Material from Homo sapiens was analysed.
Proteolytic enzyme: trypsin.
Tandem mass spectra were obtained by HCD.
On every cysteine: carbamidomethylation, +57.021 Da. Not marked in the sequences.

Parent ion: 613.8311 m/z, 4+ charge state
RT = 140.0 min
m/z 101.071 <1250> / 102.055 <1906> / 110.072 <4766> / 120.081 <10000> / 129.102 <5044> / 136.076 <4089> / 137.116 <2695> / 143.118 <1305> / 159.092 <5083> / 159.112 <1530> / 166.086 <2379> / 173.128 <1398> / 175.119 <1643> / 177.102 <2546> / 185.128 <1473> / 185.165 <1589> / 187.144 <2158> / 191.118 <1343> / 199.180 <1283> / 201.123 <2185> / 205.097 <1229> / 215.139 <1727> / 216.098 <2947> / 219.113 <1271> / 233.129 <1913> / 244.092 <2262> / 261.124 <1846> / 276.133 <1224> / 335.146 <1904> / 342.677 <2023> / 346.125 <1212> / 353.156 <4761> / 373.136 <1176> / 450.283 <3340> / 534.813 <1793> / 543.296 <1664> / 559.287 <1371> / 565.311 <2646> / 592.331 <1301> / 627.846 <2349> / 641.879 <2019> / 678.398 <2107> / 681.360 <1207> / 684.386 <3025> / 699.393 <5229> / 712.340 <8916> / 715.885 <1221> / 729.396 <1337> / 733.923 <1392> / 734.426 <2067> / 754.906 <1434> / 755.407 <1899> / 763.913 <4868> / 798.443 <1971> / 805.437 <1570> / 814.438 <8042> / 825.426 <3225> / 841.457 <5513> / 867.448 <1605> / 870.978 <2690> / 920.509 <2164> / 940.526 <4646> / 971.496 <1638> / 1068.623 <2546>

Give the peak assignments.
175.119: y1+ +R | 450.283: y3+ +KF | 565.311: y4+ +N[+0.9840] | 678.398: y5+ +L | 841.457: y6+ +Y | 940.526: y7+ +V | 1068.623: y8+ +K | 534.813: y8++ | 641.879: y10++ +TL | 699.393: y11++ +D | 763.913: y12++ +E | 814.438: y13++ +T | 543.296: y13+++ | 870.978: y14++ +L | 920.509: y15++ +V | 216.098: b2+ +SQ | 353.156: b3+ +H | 712.340: b6+ +PYV | 825.426: b7+ +L | 754.906: y12-H2O++ | 755.407: y12-NH3++ | 805.437: y13-H2O++ | 335.146: b3-H2O+ | 187.144: LT-CO internal | 215.139: LT internal | 233.129: PY-CO internal | 261.124: PY internal | 346.125: TED internal | 101.071: imm(Q) | 102.055: imm(E) | 110.072: imm(H) | 120.081: imm(F) | 136.076: imm(Y)

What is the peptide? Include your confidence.
SQHPYVLTEDTLKVYLN[+0.9840]KFR, probability 0.99

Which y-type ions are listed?
y1, y3, y4, y5, y6, y7, y8, y10, y11, y12, y13, y14 and y15.